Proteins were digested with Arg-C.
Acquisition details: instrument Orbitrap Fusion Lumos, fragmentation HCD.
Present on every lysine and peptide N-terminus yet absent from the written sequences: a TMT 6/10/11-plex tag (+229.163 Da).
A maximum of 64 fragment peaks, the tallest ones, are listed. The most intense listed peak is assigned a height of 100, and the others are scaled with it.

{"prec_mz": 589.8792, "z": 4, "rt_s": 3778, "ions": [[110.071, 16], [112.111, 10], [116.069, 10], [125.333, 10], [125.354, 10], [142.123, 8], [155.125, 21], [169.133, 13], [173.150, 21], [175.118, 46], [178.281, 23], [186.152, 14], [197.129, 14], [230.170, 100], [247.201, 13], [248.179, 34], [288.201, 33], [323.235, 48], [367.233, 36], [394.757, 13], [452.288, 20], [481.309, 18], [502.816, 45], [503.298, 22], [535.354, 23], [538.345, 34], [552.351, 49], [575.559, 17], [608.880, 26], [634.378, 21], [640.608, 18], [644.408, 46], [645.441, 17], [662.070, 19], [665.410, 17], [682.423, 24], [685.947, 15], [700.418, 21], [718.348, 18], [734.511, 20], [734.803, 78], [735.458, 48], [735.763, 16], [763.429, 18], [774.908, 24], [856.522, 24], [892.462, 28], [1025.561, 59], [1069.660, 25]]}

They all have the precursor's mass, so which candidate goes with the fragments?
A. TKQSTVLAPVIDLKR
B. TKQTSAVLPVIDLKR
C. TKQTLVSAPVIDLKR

The peptide is TKQSTVLAPVIDLKR (A). A count of matched b and y ions gives 9 for A, 6 for B and 6 for C.

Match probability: 0.99
Assignments: 175.118: y1, 230.170: tag ion, 323.235: y3(2+), 452.288: b4(2+), 502.816: b5(2+), 535.354: y7(2+), 552.351: b6(2+), 608.880: b7(2+), 644.408: b8(2+), 856.522: b12(2+)